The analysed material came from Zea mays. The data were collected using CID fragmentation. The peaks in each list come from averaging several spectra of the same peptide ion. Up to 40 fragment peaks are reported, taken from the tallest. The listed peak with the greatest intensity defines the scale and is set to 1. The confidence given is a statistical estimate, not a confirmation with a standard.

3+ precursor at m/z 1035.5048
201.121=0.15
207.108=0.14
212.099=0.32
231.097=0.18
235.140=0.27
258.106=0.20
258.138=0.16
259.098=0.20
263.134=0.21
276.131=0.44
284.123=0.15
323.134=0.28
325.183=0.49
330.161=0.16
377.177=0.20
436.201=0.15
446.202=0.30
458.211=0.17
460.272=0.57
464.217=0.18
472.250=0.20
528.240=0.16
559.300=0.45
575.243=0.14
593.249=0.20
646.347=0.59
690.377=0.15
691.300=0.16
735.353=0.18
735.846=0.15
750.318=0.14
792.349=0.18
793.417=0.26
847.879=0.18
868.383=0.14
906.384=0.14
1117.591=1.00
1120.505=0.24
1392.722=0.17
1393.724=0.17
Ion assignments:
460.272,y4
646.347,y5
793.417,y6
1117.591,y9
559.300,y9²⁺
1392.722,y11
263.134,b2
377.177,b3
691.300,b6
792.349,b7
906.384,b8
1120.505,b10
258.138,y2-H2O
235.140,a2
201.121,IS internal
212.099,PN internal
231.097,TE internal
258.106,EQ internal
276.131,FQ internal
325.183,PNL internal
472.250,PNLF internal
1393.724,y11 iso1
Possible identities:
#1 VYNGEQTNTISFQTEFQPNLFWALEK: 90%
Modifications: none